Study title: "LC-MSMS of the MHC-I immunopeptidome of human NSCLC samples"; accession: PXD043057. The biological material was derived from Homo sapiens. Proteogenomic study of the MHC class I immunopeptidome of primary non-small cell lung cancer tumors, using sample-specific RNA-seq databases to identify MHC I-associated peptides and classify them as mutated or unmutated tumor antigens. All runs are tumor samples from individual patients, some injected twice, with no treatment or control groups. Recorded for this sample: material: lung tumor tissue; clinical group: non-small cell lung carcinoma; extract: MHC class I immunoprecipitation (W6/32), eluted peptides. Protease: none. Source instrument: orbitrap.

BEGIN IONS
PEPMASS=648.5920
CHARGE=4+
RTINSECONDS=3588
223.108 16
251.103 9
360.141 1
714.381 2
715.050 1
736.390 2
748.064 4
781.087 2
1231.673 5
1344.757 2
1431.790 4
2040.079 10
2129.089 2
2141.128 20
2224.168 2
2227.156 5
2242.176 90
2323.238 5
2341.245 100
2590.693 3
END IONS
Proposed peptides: {"SYVTTSTRTYSLGSALRPSTSRSL": 0.90}
Precursor mass error: +1.5 ppm
Matched intensity: 95%
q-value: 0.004
Species: Homo sapiens
Residues the ladder does not order: S1-Y2, S6-Y10, G13-L24
Annotation:
m/z 2341.245: y22
m/z 2242.176: y21
m/z 2141.128: y20
m/z 223.108: a2
m/z 2040.079: y19
m/z 251.103: b2
m/z 2323.238: y22-18
m/z 1231.673: y12
m/z 748.064: y21^3
m/z 1431.790: y14
m/z 2224.168: y21-18
m/z 714.381: y20^3
m/z 781.087: y22^3
m/z 1344.757: y13